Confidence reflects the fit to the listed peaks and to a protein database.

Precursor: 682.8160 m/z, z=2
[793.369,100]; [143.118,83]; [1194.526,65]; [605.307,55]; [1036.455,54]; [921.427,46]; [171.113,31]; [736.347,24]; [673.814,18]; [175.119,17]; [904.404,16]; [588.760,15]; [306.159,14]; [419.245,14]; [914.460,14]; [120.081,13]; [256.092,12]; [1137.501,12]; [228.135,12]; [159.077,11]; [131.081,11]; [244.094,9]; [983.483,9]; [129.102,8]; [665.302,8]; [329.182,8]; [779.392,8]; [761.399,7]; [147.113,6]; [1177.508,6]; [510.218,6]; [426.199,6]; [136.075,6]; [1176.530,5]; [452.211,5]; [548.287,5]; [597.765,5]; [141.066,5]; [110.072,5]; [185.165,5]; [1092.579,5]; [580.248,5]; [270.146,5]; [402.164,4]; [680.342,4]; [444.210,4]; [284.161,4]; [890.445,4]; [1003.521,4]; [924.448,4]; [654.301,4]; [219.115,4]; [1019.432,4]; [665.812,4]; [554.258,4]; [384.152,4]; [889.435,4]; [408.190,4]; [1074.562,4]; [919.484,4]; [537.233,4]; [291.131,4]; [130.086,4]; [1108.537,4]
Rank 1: GIGTDQGMGEIMR, probability 0.99
Elemental formula: C54H93N17O20S2
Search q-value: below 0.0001
Neutral mass: 1363.617 Da
Peak labels: int. GT-CO at 131.08, int. GT-H2O at 141.07, a2 at 143.12, int. GT at 159.08, b2 at 171.11, y1 at 175.12, b3 at 228.14, int. DQ at 244.09, y2 at 306.16, b4 at 329.18, int. GTDQ at 402.16, y3 at 419.25, b5-H2O at 426.20, b5 at 444.21, y8-H2O²⁺ at 452.21, y9-NH3²⁺ at 510.22, y4 at 548.29, b6-H2O at 554.26, y11-H2O²⁺ at 588.76, y11²⁺ at 597.77, y5 at 605.31, y12²⁺ at 654.30, parent-H2O²⁺ at 673.81, y6 at 736.35, y7 at 793.37, y8-NH3 at 904.40, y8 at 921.43, y9-NH3 at 1019.43, y9 at 1036.46, y10 at 1137.50, y11-NH3 at 1177.51, y11 at 1194.53

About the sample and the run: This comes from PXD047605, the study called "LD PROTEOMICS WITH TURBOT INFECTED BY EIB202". Sample from Scophthalmus maximus. Sample conditions: material: liver lipid droplets; time: 48 hours post-injection; treatment: PBS injection (control). The proteins were cleaved with trypsin. The spectra come from Q Exactive HF, and fragmentation was by HCD.